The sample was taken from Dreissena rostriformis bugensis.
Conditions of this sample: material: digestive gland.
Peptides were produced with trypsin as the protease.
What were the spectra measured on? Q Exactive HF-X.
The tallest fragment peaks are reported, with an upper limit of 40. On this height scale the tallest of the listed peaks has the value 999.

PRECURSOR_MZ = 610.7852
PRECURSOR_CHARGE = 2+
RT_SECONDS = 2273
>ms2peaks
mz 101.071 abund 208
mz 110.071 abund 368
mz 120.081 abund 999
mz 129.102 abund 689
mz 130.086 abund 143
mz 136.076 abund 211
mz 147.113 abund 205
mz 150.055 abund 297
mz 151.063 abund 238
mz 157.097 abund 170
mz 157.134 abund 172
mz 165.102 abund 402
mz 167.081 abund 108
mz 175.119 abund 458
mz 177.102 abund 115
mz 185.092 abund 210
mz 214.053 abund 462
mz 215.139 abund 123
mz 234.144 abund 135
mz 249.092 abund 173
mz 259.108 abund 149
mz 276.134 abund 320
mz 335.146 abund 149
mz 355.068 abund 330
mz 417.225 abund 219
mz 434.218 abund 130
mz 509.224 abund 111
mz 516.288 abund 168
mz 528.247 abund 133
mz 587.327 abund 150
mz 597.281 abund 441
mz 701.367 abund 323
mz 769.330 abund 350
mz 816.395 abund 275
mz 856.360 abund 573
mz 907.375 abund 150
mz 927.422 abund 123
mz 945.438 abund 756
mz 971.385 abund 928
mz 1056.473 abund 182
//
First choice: FQEDNAVNQR
Est. probability: 99%
Mods: none
Theoretical neutral mass: 1219.5582 Da
Precursor mass error: -1.9 ppm
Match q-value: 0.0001
Observed mass: 1219.556 Da
Labelled peaks: 175.119 y1, 417.225 y3, 516.288 y4, 587.327 y5, 701.367 y6, 816.395 y7, 945.438 y8, 276.134 b2, 927.422 y8-H2O, 1056.473 y9-NH3, 528.247 y9-H2O++, 259.108 b2-NH3, 101.071 immonium Q, 120.081 immonium F